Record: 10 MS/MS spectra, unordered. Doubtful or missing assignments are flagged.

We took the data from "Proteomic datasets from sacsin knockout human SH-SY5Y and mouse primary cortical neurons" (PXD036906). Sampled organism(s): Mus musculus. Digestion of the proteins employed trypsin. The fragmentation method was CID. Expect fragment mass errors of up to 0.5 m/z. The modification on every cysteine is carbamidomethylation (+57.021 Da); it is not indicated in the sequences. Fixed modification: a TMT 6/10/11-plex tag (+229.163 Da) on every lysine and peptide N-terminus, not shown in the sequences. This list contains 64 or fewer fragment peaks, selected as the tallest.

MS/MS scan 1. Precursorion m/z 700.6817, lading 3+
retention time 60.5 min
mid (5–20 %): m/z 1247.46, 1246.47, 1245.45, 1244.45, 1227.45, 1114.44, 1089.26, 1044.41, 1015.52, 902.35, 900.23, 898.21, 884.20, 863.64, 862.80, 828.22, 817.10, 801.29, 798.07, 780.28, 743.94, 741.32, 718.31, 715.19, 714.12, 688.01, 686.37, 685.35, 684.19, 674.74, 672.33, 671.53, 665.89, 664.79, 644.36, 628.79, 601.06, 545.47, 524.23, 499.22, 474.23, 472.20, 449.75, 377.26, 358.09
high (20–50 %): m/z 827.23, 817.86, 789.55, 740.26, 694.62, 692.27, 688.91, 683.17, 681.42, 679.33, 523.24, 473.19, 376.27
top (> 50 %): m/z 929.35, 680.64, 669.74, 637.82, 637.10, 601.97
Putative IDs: {"CYTGSYQLASGCFK": 0.99}
Chemical formula: C87[13C]8H144N20[15N]2O27S2; Explained intensity: 48%; Bonds covered: 8 of 13
Marked peaks:
376.27: y_1
523.24: y_2
683.17: y_3
740.26: y_4
827.23: y_5
898.21: y_6
449.75: y_6²⁺
798.07: b_5
1089.26: b_7
545.47: b_7²⁺
601.97: b_8²⁺
637.10: b_9²⁺
680.64: b_10²⁺
789.55: b_12²⁺
862.80: b_13²⁺
358.09: y_1-H2O
686.37: y_10-H2O²⁺
780.28: b_5-H2O or b_12-H2O²⁺
694.62: prec-H2O³⁺
377.26: y_1 iso1
524.23: y_2 iso1
684.19: y_3 iso1
741.32: y_4 iso1
828.22: y_5 iso1

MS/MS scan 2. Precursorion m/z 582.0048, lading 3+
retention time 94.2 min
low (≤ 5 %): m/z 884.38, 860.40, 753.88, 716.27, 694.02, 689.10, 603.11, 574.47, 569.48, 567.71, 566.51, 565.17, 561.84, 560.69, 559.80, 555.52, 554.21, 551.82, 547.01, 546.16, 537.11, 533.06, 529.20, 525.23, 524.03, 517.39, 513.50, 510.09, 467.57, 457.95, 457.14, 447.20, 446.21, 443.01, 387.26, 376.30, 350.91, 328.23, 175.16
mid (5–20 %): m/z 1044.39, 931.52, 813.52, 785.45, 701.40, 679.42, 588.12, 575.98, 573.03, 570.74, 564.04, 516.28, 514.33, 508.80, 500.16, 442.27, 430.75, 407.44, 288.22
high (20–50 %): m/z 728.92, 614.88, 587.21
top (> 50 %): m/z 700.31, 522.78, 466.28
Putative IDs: {"IVSCGNAIIAEVLR": 0.99}
Chemical formula: C73[13C]4H135N20[15N]O22S; Explained intensity: 79%; Bonds covered: 9 of 13
Marked peaks:
288.22: y_2
387.26: y_3
516.28: y_4
587.21: y_5
700.31: y_6
350.91: y_6²⁺
813.52: y_7
407.44: y_7²⁺
884.38: y_8
443.01: y_8²⁺
442.27: b_2
860.40: b_6
931.52: b_7
466.28: b_7²⁺
1044.39: b_8
522.78: b_8²⁺
614.88: b_10²⁺
679.42: b_11²⁺
728.92: b_12²⁺
785.45: b_13²⁺
570.74: b_9-H2O²⁺ or b_9-NH3²⁺
575.98: prec-H2O³⁺
517.39: y_4 iso1
588.12: y_5 iso1

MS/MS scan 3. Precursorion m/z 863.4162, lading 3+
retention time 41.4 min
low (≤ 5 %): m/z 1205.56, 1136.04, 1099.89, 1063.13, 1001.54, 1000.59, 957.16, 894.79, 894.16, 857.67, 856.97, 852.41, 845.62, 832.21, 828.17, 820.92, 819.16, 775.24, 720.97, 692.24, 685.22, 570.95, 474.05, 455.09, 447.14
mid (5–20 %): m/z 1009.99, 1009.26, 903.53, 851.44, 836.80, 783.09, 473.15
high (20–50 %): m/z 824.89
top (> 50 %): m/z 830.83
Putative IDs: {"SSS(ph)PDKNEGSQSANTIGAGSR": 0.70, "SS(ph)SPDKNEGSQSANTIGAGSR": 0.10, "S(ph)SSPDKNEGSQSANTIGAGSR": 0.10}
These differ only in where the modification sits.
Marked peaks (best match):
447.14: y_5
1205.56: y_13
903.53: y_16²⁺
1009.99: y_18²⁺
783.09: b_5
692.24: b_8²⁺
1000.59: y_18-H2O²⁺
473.15: b_3-H3PO4
685.22: b_5-H3PO4
830.83: prec-H3PO4³⁺
857.67: prec-H2O³⁺
474.05: b_3-H3PO4 iso1

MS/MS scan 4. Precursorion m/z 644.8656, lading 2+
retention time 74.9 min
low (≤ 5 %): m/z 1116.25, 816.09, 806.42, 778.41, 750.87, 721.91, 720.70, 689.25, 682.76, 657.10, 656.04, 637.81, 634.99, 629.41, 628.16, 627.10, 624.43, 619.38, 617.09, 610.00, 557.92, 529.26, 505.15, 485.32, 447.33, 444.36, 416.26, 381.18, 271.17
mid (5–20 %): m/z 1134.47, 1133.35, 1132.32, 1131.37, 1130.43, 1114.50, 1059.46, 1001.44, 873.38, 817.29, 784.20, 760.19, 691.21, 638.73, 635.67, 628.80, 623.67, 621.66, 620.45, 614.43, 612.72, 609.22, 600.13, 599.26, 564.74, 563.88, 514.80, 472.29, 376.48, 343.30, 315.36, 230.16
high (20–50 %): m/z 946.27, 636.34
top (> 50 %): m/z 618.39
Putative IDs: {"LEQCLQLR": 0.99}
Chemical formula: C52[13C]4H98N15[15N]O16S; Explained intensity: 27%; Bonds covered: 7 of 7
Marked peaks:
416.26: y_3
529.26: y_4
689.25: y_5
817.29: y_6
946.27: y_7
343.30: b_1
472.29: b_2
600.13: b_3
760.19: b_4
873.38: b_5
1001.44: b_6
1114.50: b_7
271.17: y_2-NH3
635.67: prec-H2O²⁺

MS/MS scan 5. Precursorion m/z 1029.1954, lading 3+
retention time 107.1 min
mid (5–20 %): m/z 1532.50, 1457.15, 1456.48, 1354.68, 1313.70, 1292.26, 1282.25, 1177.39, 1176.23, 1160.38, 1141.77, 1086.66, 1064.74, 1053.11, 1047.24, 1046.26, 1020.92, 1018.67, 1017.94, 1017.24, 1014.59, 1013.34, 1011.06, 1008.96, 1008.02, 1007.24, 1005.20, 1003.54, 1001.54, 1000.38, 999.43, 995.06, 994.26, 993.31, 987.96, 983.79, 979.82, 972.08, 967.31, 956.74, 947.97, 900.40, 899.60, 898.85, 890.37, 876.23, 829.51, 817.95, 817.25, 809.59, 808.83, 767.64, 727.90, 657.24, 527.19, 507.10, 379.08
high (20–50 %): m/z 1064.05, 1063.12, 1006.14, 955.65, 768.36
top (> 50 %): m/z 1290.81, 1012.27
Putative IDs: {"M(ox)SNQGIAVLNNFVYLIGGDNNVQGFR": 0.90}
Chemical formula: C133[13C]4H214N37[15N]O41S; Explained intensity: 24%; Bonds covered: 6 of 25
Marked peaks:
379.08: y_3
507.10: y_4
1020.92: y_18²⁺
955.65: b_15²⁺
1012.27: b_16²⁺
1456.48: b_25²⁺
1141.77: b_9-H2O
817.25: b_13²⁺ or y_7-NH3

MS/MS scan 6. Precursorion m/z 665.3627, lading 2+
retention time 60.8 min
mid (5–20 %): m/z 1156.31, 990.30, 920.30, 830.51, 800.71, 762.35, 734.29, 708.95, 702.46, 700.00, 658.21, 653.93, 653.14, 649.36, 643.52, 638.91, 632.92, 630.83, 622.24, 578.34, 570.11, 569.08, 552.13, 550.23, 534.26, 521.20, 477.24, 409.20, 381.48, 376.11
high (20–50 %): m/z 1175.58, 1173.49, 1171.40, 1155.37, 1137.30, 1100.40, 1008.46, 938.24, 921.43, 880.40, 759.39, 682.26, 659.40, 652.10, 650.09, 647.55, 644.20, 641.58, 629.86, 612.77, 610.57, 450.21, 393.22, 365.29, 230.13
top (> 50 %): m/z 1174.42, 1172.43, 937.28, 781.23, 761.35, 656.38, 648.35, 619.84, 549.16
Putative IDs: {"YGVVICSFR": 0.99}
Chemical formula: C58[13C]4H97N14[15N]O15S; Explained intensity: 46%; Bonds covered: 7 of 8
Marked peaks:
409.20: y_3
569.08: y_4
682.26: y_5
781.23: y_6
880.40: y_7
937.28: y_8
393.22: b_1
450.21: b_2
549.16: b_3
648.35: b_4
761.35: b_5
921.43: b_6
1008.46: b_7
552.13: y_4-NH3
365.29: a_1
521.20: a_3
656.38: prec-H2O²⁺
550.23: b_3 iso1
649.36: b_4 iso1
762.35: b_5 iso1
938.24: y_8 iso1

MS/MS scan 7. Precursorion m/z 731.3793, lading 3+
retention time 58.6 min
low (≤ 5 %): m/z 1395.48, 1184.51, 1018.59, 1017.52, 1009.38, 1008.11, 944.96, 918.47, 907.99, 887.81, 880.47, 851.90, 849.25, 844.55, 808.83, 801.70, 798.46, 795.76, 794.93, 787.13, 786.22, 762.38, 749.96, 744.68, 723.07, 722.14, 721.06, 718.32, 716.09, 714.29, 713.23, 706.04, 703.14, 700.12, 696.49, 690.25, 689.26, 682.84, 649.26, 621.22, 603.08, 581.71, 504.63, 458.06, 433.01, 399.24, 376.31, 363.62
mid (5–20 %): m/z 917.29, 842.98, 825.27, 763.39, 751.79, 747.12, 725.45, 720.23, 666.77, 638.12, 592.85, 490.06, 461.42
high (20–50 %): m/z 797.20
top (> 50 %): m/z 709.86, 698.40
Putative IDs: {"GGGGPGGGAPGGPGLGLGSLGEER": 0.90}
Chemical formula: C89[13C]4H151N28[15N]O32; Explained intensity: 48%; Bonds covered: 14 of 23
Marked peaks:
433.01: y_3
490.06: y_4
603.08: y_5
690.25: y_6
747.12: y_7
917.29: y_9
1184.51: y_12
592.85: y_12²⁺
621.22: y_13²⁺
1395.48: y_15
698.40: y_15²⁺
762.38: y_17²⁺
458.06: b_4
797.20: b_9
504.63: b_12²⁺
581.71: b_14²⁺
638.12: b_15²⁺
666.77: b_16²⁺
751.79: b_18²⁺
851.90: b_20²⁺
880.47: b_21²⁺
1009.38: b_23²⁺
842.98: b_20-H2O²⁺
918.47: y_9 iso1

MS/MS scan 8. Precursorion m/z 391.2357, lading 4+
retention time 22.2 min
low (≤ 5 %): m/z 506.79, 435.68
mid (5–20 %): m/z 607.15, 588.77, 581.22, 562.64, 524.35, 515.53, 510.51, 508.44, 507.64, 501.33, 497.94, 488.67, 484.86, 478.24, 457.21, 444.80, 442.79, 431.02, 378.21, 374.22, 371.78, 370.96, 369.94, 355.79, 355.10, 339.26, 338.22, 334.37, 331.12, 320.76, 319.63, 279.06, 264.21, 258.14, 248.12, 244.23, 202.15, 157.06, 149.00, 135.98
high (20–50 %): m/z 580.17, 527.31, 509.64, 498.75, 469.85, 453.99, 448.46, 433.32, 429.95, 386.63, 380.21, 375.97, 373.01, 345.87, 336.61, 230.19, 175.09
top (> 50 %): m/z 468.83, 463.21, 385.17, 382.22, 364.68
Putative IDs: {"REYKPPGTR": 0.90}
Chemical formula: C64[13C]8H118N18[15N]2O18; Explained intensity: 11%; Bonds covered: 4 of 8
Marked peaks:
175.09: y_1
527.31: y_5
264.21: y_5²⁺
442.79: y_6²⁺
524.35: y_7²⁺
157.06: y_1-H2O
258.14: b_2²⁺ or y_2-H2O
429.95: b_7³⁺ or y_4
135.98: Y immonium

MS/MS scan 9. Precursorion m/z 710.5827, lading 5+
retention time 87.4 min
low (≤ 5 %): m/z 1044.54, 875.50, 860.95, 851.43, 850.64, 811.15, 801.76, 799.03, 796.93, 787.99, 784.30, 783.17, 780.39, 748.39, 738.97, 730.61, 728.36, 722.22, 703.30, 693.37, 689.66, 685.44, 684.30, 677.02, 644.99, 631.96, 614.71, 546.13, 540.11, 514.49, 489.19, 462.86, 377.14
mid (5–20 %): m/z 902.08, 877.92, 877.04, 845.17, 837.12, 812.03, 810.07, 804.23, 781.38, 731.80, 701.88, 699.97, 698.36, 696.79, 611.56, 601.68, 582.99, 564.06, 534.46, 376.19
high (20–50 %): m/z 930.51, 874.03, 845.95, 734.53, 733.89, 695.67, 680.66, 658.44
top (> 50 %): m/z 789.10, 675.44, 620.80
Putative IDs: {"IPADQGIAGHVATTGQILNIPDAYAHPLFYR": 0.90}
Chemical formula: C160[13C]4H251N42[15N]O45; Explained intensity: 43%; Bonds covered: 8 of 30
Marked peaks:
695.67: y_5
675.44: y_11²⁺
731.80: y_12²⁺
789.10: y_13²⁺
902.08: y_15²⁺
680.66: b_12²⁺
810.07: b_15²⁺
874.03: b_16²⁺
930.51: b_17²⁺
696.79: y_5 iso1

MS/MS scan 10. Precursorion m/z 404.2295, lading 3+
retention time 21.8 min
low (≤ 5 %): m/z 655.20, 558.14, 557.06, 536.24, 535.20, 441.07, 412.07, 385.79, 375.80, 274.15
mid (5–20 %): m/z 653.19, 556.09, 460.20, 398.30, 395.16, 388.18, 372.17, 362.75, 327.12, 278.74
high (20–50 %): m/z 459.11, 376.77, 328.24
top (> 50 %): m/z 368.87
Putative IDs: {"EGPAAPAAAAR": 0.90}
Chemical formula: C49[13C]4H88N15[15N]O16; Explained intensity: 47%; Bonds covered: 3 of 10
Marked peaks:
459.11: y_5
556.09: y_6
278.74: y_6²⁺
655.20: b_5
328.24: b_5²⁺
376.77: b_6²⁺
412.07: b_7²⁺
460.20: y_5 iso1
557.06: y_6 iso1